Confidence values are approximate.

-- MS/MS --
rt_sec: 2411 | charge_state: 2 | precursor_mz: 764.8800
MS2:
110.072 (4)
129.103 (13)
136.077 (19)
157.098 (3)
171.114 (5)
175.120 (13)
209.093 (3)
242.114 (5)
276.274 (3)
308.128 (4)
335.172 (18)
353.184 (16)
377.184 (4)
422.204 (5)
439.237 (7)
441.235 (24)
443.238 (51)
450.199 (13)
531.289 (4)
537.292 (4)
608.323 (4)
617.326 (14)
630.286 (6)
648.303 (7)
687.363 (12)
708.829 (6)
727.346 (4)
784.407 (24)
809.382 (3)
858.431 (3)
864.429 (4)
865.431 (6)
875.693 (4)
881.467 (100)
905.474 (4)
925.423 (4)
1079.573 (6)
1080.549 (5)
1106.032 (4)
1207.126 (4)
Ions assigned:
175.120  y1
209.093  b2
242.114  internal-SPG
353.184  internal-PGPT
422.204  a5
439.237  internal-PPPF
441.235  y8++
443.238  y4
450.199  b5
531.289  y10-H2O++
608.323  y12-H2O++
617.326  y12++
630.286  b7-H2O
648.303  b7
687.363  y6
727.346  b8-H2O
784.407  y7
864.429  y8-NH3
881.467  y8
1079.573  y10
Putative IDs:
  (pyro)-QPSPGPTPPPFPGNR, strong
Modifications: cyclisation to pyroglutamate on the N-terminus
Calculated mass: 1527.7470 Da
Precursor mass error: -1.0 ppm
Protein: WAS/WASL-interacting protein family member 1 (WIPF1, O43516)
Protein positions: 212-226
Protein's organism: Homo sapiens
Observed mass: 1527.745 Da

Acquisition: The sample was prepared from Homo sapiens. Proteins were subjected to digestion with trypsin. Fragmentation was done with HCD.